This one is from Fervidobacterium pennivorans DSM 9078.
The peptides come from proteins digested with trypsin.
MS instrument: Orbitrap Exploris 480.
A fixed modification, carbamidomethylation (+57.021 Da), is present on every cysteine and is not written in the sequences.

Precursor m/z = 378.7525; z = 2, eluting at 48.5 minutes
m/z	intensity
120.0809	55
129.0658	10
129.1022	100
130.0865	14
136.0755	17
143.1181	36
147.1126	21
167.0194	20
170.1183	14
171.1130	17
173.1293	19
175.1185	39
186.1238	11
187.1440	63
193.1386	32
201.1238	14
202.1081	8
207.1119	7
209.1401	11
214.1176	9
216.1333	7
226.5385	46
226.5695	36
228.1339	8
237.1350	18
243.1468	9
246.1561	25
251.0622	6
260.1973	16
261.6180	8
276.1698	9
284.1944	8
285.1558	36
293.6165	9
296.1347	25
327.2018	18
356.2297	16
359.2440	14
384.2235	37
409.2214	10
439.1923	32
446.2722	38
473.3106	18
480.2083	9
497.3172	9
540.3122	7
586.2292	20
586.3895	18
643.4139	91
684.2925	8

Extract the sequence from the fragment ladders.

The precursor's neutral mass is 755.490 Da, given m/z 378.7525 and charge 2+.

y series read C-terminus first; origin at water plus a proton (19.018):
y1 147.1126: +128.0948 = K
y2 260.1973: +113.0847 = L/I
y4 473.3106: +213.1133 = perhaps G + R, or N + V (order unknown)
y5 586.3895: +113.0789 = L/I
y6 643.4139: +57.0244 = G
The whole peptide (MH+) lies 113.08 above the last y ion, matching L/I

From the N-terminus, the b series, with one proton (1.007) as its origin:
b2 171.1130: +170.1057 = perhaps A + V, or G + L/I (order unknown)
b3 284.1944: +113.0814 = L/I
b5 497.3172: +213.1228 = perhaps G + R, or N + V (order unknown)
Mass difference, last b ion to MH+ minus H2O: 241.17 = perhaps K + L/I (order unknown)

From these steps alone: LGL[213.1228 Da]LK. Mass does not tell L from I, so L stands for either.

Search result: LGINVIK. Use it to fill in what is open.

213.1228: NV, 213.111 by calculation
Its calculated mass is 755.491 Da, and the precursor gives 755.490.

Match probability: 0.95
Assigned peaks: y1-18 = 129.10, y1-17 = 130.09, a2 = 143.12, y1 = 147.11, b2 = 171.11, y2 = 260.20, b3 = 284.19, int GIN = 285.16, int INV = 327.20, int GINV = 384.22, y4 = 473.31, b5 = 497.32, y5 = 586.39, y6 = 643.41